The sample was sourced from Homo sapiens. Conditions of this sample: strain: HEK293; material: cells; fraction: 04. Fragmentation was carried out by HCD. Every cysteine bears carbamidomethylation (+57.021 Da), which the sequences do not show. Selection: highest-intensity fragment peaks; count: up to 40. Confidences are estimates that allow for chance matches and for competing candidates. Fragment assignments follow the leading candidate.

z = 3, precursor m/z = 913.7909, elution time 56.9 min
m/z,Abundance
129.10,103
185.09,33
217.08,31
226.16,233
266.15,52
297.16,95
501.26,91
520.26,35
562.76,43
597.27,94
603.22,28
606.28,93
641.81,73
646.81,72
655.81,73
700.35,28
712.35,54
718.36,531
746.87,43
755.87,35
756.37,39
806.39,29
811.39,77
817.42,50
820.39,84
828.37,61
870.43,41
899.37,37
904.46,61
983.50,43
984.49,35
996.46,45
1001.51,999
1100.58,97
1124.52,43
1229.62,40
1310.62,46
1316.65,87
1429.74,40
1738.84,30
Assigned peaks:
129.10 y1-18
185.09 int. SP
217.08 int. SE
226.16 b2
297.16 int. PAQ
501.26 y10^2
520.26 y5
562.76 b11^2
597.27 b12-18^2
603.22 int. PGSNCS
606.28 b12^2
646.81 b13-18^2
655.81 b13^2
700.35 y7-18
712.35 b14^2
718.36 y7
746.87 b15-18^2
755.87 b15^2
756.37 b15^2 iso1
811.39 b16-18^2
817.42 y8
820.39 b16^2
828.37 b8
904.46 y9
983.50 y10-18
984.49 y10-17
996.46 b10
1001.51 y10
1100.58 y11
1124.52 b11
1229.62 y12
1310.62 b13
1316.65 y13
1429.74 y14
1738.84 b17
Leading candidate: PKPGSNCSPAQSVLSEVPSVPTNGMAK
How sure: 0.99
Mods: only the fixed ones
Formula: C115H191N33O40S2
Error: +5.2 ppm
Matched intensity: 94%
Bond coverage: 14 of 26
Taxon: Homo sapiens
Measured neutral mass: 2738.351 Da
Residues the ladder does not order: P1-K2, P3-S8, P9-A10, P21-T22, N23-K27